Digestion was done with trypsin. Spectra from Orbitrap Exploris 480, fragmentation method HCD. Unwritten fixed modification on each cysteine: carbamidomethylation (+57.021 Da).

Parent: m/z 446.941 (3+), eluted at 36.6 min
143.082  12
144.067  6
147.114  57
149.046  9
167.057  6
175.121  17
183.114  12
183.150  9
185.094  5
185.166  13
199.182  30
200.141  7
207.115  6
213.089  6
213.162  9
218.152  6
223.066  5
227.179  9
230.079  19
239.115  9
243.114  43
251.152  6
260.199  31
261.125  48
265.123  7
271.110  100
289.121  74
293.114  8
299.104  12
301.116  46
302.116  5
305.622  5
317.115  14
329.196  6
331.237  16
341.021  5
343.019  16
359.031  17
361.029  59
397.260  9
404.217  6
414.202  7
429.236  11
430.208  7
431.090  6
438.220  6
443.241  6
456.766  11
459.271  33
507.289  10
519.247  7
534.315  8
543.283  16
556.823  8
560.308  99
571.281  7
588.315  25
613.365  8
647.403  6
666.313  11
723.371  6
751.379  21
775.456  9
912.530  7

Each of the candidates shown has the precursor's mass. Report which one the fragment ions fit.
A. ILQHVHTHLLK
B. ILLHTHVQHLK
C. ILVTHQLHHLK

C, i.e. ILVTHQLHHLK. Matched b and y fragment ions: 5 for A, 6 for B and 12 for C.

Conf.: 0.99
Identified fragments: 147.114 -> y_1, 199.182 -> a_2, 227.179 -> b_2, 260.199 -> y_2, 397.260 -> y_3, 456.766 -> y_7++, 507.289 -> y_8++, 534.315 -> y_4, 556.823 -> y_9++, 613.365 -> y_10++, 647.403 -> y_5, 775.456 -> y_6, 912.530 -> y_7